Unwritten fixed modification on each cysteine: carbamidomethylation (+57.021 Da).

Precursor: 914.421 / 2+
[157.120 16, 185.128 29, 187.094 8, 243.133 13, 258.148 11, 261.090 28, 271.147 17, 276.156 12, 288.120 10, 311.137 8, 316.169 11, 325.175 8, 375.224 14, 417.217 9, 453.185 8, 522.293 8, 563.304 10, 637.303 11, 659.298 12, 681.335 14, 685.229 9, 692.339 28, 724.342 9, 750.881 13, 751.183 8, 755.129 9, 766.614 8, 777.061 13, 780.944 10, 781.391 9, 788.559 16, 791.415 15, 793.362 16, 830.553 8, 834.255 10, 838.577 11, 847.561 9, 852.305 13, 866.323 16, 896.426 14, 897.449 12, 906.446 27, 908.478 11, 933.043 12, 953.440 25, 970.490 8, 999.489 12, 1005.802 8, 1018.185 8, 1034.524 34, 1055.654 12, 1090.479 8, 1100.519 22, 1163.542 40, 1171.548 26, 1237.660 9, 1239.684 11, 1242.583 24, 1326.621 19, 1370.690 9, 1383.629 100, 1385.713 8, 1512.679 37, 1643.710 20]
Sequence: LAMEGYEQDVESTVQ(+0.98)K
Confidence: 0.99
Molecular formula: C77H122N18O31S; Calculated mass: 1826.8244 Da; Matched intensity: 31%; Bonds covered: 9 of 15; Organism: Toxoplasma gondii; Observed mass: 1826.827 Da
Ion assignments: 276.16 y(2) | 375.22 y(3) | 563.30 y(5) | 791.42 y(7) | 906.45 y(8) | 1163.54 y(10) | 1383.63 y(12) | 1512.68 y(13) | 1643.71 y(14) | 185.13 b(2) | 316.17 b(3)

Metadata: Source species: Toxoplasma gondii ME49. Conditions of this sample: extract: streptavidin enrichment of biotinylated proteins, in-gel tryptic digest. Digestion of the proteins employed trypsin.